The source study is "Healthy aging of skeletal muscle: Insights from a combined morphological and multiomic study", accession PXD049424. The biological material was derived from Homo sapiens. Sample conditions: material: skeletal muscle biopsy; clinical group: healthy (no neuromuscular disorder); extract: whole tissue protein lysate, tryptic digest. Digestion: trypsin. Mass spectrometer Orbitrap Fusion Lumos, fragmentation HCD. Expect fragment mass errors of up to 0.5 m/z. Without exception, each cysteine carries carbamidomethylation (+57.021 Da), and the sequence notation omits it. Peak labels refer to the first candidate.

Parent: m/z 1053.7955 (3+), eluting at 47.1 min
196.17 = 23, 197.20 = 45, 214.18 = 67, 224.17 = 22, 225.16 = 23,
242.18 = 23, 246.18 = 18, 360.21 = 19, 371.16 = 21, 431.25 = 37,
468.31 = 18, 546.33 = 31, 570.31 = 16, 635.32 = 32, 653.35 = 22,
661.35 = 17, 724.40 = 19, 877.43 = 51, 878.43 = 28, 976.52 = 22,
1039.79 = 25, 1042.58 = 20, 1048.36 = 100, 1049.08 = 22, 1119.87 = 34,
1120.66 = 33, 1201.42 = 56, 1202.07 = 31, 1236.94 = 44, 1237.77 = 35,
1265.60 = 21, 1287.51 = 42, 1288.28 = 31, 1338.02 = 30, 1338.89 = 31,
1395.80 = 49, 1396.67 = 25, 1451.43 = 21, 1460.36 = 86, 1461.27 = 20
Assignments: a2 = 214.18 | b2-H2O = 224.17 | b2-NH3 = 225.16 | b2 = 242.18 | y2 = 246.18 | y3 = 360.21 | b3 = 371.16 | y4 = 431.25 | b4-H2O = 468.31 | y5 = 546.33 | b5-NH3 or b10(2+) = 570.31 | y6 = 661.35 | y8 = 877.43 | y8 M+1 = 878.43 | y9 = 976.52 | y18(2+) = 1039.79 | y19(2+) = 1119.87 | y20(2+) = 1201.42 | y21(2+) = 1236.94 | y11 = 1265.60 | y22(2+) = 1287.51 | y23(2+) = 1338.02
Suggested sequence: QLEDTTAYCGERVELECEVSEDDANVK
How sure: 99%
Molecular formula: C128H203N35O54S2 | Calculated monoisotopic mass: 3158.3656 Da | Intensity explained: 51% | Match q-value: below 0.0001 | Organism: Homo sapiens | Precursor neutral mass: 3158.365 Da